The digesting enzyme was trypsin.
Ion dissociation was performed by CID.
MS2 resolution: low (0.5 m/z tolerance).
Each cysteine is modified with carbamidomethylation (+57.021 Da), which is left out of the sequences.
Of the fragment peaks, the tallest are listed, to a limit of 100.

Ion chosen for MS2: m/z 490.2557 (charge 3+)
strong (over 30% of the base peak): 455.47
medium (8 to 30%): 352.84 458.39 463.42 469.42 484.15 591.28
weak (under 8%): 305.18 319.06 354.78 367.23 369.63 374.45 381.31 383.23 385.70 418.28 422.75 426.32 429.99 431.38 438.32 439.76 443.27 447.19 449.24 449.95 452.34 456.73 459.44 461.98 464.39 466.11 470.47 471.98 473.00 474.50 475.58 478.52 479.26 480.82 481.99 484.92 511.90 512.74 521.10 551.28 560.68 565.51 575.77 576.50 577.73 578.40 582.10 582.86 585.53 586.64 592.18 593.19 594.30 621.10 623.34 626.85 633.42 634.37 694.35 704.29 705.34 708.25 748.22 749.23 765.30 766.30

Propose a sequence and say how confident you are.
* RSFSILGNFQDGK - secure, 99%

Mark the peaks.
591.28 (b5), 352.84 (b6++), 484.15 (parent-H2O+++), 765.30 (y7), 592.18 (b5 iso1), 447.19 (y4), 766.30 (y7 iso1), 594.30 (y5), 708.25 (y6)

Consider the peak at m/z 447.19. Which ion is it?
The m/z 447.19 peak is y4, meaning the last 4 residues (QDGK), charge 1+.